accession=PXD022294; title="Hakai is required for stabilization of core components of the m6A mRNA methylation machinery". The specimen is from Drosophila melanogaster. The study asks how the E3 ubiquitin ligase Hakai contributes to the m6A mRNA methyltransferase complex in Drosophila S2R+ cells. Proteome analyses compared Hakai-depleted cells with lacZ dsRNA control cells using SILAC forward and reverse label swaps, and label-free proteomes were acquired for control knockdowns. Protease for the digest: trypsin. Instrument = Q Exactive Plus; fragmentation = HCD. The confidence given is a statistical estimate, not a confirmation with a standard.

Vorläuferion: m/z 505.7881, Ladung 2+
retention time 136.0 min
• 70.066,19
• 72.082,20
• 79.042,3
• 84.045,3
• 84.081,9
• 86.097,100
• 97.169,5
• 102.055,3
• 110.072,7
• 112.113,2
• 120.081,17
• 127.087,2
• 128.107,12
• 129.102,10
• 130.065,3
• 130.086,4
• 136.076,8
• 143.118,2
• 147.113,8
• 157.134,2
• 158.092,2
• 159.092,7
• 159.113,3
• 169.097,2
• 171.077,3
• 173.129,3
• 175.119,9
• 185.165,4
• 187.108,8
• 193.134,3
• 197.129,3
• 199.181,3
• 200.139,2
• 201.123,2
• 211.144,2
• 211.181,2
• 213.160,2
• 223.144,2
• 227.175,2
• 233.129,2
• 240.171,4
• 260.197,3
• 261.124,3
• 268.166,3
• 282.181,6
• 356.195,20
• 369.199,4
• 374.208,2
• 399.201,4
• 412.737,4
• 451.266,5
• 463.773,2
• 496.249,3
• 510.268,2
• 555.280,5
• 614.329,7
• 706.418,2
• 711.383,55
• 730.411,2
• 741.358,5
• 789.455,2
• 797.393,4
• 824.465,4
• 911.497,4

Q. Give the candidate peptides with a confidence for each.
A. VSIPYIYR - very high, 99%

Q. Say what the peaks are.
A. 70.066 -> imm P; 72.082 -> imm V; 86.097 -> imm L/I; 136.076 -> imm Y; 158.092 -> y1-NH3; 159.113 -> a2; 169.097 -> b2-H2O; 173.129 -> internal SI-CO; 175.119 -> y1; 187.108 -> b2; 201.123 -> internal SI; 211.144 -> internal IP; 233.129 -> internal PY-CO; 261.124 -> internal PY; 282.181 -> b3-H2O; 356.195 -> y5^2; 374.208 -> internal IPY; 412.737 -> y6^2; 451.266 -> y3; 614.329 -> y4; 711.383 -> y5; 824.465 -> y6; 911.497 -> y7

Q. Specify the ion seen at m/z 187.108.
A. m/z 187.108 represents b2, namely the first 2 residues (VS), charge 1+.

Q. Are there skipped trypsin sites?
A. Count: 0.

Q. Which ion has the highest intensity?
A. The peak at m/z 86.097 comes from imm L/I, that is, the immonium ion of leucine or isoleucine.

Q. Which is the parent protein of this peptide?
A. Uncharacterized protein, isoform I (Dmel\CG43736, M9PGK3), residues 161 to 168 (other genes whose proteins hold it: 3).